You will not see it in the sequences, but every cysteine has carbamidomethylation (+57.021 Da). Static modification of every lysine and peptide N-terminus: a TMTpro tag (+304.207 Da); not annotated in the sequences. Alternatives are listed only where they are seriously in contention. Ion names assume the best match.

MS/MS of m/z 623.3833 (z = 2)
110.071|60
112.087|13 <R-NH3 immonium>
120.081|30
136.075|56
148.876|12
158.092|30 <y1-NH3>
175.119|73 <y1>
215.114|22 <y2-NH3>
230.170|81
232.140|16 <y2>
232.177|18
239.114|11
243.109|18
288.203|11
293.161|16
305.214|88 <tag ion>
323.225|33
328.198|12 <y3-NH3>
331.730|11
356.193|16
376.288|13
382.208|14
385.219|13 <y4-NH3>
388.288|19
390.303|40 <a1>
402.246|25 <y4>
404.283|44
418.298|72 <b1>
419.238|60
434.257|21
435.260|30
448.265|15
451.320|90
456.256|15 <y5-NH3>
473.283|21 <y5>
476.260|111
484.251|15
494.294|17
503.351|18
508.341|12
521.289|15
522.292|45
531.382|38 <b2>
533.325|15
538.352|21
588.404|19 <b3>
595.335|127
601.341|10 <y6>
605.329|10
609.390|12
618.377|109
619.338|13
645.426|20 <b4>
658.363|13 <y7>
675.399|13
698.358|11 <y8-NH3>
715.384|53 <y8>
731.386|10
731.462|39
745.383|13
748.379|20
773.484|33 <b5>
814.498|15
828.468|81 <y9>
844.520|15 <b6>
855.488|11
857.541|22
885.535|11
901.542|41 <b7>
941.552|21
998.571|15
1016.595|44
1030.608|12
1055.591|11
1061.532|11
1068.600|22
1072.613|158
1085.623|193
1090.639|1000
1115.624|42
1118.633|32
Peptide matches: {"LLGGQAGLGR": 0.99}
Modifications: only the fixed ones
Chemical formula: C48[13C]7H97N15[15N]2O15
Precursor mass error: -0.4 ppm
Taxon: Mus musculus
Observed mass: 1244.752 Da
Stretches of unproven order: none

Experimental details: Organism of origin: Mus musculus. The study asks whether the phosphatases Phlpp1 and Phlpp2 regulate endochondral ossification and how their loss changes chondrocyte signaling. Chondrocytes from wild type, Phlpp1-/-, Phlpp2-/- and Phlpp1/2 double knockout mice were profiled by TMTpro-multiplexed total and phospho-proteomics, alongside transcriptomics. Recorded for this sample: material: chondrocytes; extract: total protein (unenriched); fraction: 03. Proteolysis: trypsin. Instrument for these spectra: Orbitrap Fusion Lumos.